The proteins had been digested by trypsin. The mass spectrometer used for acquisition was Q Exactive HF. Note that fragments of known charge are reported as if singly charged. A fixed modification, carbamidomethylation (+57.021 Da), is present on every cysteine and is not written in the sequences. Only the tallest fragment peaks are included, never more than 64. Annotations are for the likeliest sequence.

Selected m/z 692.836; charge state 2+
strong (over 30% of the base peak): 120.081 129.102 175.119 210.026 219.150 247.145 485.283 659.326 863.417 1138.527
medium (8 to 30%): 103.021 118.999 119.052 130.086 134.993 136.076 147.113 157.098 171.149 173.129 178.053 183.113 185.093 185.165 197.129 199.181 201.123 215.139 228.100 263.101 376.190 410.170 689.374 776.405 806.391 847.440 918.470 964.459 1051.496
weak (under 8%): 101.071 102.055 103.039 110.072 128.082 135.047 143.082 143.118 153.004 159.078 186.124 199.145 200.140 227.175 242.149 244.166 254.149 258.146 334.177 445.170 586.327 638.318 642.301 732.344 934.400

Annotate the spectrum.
{"175.119": "y1 +R", "376.190": "y3 +SN", "659.326": "y5 +PW", "806.391": "y6 +F", "863.417": "y7 +G", "964.459": "y8 +T", "1051.496": "y9 +S", "1138.527": "y10 +S", "247.145": "b2 +FV", "334.177": "b3 +S", "642.301": "y5-17", "219.150": "a2", "159.078": "int TG", "120.081": "immonium F"}

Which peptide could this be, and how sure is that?
FVSSTGFPWSNR
Estimated confidence: confident, 99%
Alternative assignments: none close